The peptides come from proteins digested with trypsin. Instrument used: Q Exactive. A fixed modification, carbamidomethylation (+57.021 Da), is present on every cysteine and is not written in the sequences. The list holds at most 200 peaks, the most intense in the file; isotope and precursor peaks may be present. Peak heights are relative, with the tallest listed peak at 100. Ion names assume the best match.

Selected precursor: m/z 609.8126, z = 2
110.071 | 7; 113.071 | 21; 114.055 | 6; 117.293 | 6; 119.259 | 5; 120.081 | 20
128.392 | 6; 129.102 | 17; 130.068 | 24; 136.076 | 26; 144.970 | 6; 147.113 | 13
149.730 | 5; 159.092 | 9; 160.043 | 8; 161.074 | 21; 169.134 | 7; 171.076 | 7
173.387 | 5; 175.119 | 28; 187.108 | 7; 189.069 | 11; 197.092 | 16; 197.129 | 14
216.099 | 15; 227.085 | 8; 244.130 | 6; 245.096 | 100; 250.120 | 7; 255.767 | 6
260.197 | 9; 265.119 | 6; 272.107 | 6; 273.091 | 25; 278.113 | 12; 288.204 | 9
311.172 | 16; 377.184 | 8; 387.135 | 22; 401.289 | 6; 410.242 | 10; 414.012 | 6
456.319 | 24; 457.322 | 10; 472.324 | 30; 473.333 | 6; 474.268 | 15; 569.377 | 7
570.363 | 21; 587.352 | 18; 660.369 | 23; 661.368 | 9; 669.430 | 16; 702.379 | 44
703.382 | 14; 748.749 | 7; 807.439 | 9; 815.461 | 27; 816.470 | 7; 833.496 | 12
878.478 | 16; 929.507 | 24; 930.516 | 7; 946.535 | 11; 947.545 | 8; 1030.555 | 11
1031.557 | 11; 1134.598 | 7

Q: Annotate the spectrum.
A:
y1 +R	175.119
y2 +L	288.204
y3 +L	401.289
y4 +A	472.324
y5 +D	587.352
y6 +N(+0.98)	702.379
y7 +I	815.461
y8 +N	929.507
y9 +T	1030.555
b2 +GM	189.069
b3-H2O	272.107
b4-NH3	387.135
a2	161.074
y6 iso1	703.382
y7 iso1	816.470
y8 iso1	930.516
y9 iso1	1031.557

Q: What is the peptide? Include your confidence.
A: GMTNIN(+0.98)DALLR - 99%

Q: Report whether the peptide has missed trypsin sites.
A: Missed cleavages: none.

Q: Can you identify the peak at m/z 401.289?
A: m/z 401.289 is due to y3, that is, the last 3 residues (LLR), charge 1+.

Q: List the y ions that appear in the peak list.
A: y1, y2, y3, y4, y5, y6, y7, y8 and y9.